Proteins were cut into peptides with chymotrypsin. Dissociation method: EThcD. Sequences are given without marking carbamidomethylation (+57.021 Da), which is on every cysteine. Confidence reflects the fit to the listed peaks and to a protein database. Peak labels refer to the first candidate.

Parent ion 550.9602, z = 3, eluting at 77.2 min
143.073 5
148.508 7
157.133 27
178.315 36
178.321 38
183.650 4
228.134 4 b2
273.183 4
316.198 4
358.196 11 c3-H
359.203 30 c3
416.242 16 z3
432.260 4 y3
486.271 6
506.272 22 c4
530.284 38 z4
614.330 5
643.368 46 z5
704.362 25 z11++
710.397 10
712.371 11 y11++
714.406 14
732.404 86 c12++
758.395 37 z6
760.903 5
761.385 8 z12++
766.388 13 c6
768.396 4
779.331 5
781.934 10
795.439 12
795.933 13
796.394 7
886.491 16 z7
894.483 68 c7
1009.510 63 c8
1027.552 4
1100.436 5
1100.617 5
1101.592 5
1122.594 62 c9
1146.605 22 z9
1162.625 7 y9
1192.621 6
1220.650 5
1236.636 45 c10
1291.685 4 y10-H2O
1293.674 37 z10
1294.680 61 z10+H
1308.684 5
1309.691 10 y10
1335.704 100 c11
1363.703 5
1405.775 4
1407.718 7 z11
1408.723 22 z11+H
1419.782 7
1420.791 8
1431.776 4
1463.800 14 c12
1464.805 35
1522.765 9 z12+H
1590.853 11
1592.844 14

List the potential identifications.
LNNFYPKDINVKW
Conf.: 99%

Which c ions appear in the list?
c3, c4, c6, c7, c8, c9, c10, c11 and c12.

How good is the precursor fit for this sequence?
The m/z calculates to 550.9595, so the error is +1.3 ppm.

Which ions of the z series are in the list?
z3, z4, z5, z6, z7, z9, z10, z11 and z12.